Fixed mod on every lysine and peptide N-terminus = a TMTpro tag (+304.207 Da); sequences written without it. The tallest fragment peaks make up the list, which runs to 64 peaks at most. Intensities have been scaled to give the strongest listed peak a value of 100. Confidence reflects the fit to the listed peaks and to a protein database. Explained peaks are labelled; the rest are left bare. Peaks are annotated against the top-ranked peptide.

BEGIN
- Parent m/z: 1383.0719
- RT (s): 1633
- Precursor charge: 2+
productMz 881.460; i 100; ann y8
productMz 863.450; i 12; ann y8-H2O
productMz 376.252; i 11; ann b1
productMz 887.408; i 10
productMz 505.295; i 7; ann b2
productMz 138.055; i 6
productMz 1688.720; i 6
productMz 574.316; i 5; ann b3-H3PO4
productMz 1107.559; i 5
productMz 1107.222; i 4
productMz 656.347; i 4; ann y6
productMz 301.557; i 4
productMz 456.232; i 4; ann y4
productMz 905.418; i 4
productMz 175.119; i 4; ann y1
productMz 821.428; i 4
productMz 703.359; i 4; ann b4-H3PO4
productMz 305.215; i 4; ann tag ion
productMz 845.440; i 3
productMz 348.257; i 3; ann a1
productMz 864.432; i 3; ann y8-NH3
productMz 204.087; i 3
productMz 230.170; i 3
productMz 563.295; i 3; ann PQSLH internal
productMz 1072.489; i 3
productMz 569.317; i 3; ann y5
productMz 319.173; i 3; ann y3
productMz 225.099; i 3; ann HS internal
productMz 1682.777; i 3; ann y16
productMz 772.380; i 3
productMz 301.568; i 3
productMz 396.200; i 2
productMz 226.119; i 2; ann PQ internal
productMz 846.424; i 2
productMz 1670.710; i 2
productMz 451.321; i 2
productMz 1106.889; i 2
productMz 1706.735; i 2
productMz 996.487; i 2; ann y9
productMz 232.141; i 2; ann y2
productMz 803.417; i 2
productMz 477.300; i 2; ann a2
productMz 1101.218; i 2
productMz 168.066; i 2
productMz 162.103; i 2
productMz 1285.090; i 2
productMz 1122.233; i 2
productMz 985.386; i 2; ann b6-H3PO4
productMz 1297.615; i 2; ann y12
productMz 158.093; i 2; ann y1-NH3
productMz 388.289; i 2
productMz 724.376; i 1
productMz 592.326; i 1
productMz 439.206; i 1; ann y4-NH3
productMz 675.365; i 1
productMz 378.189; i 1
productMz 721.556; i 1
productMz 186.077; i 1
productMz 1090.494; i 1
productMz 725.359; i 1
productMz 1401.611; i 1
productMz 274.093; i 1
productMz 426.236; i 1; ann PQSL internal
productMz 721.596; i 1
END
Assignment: AES[Phospho]ES[Phospho]DGQAEETADPQSLHSGR, probability 0.55 or AES[Phospho]ESDGQAEET[Phospho]ADPQSLHSGR, probability 0.25 or AESES[Phospho]DGQAEET[Phospho]ADPQSLHSGR, probability 0.15
Too few site-determining ions to place the modification firmly.
Protein's organism: Mus musculus

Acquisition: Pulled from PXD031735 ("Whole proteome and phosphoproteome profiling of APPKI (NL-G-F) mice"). Species of origin: Mus musculus. Enzymatic digestion was performed using trypsin. MS2 spectra: HCD, acquired on Q Exactive HF.